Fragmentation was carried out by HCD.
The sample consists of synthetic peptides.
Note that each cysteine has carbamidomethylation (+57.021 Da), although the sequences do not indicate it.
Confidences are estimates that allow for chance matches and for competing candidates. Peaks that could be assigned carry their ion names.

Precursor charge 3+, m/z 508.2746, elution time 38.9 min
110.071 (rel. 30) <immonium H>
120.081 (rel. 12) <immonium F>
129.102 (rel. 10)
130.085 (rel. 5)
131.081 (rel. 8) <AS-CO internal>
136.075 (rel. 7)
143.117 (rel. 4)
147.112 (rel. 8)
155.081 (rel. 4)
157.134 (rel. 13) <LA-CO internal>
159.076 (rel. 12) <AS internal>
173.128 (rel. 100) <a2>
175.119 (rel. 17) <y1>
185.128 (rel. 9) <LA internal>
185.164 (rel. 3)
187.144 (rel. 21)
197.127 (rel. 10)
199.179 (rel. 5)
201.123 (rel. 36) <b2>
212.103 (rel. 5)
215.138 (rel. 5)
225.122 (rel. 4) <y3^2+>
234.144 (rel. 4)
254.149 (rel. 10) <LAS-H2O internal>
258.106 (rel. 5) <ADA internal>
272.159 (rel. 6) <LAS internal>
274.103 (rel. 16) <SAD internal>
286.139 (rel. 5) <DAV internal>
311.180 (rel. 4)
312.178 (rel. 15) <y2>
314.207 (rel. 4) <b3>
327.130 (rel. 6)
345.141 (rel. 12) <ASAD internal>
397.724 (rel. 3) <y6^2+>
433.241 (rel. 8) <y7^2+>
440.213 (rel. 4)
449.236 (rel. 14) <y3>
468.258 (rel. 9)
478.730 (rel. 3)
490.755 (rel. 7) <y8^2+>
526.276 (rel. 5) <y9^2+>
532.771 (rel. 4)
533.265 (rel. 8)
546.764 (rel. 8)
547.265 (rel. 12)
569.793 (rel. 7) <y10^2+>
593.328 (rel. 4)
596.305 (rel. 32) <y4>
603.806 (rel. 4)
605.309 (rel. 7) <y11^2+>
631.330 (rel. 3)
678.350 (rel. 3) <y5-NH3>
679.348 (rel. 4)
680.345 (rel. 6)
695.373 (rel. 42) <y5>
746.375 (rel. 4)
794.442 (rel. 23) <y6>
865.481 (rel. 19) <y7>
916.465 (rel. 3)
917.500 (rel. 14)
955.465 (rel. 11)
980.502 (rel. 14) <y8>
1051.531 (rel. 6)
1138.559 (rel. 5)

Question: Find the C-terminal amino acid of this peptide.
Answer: Arginine, R.

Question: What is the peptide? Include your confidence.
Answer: {"SLLASADAVVFHHR": 0.99}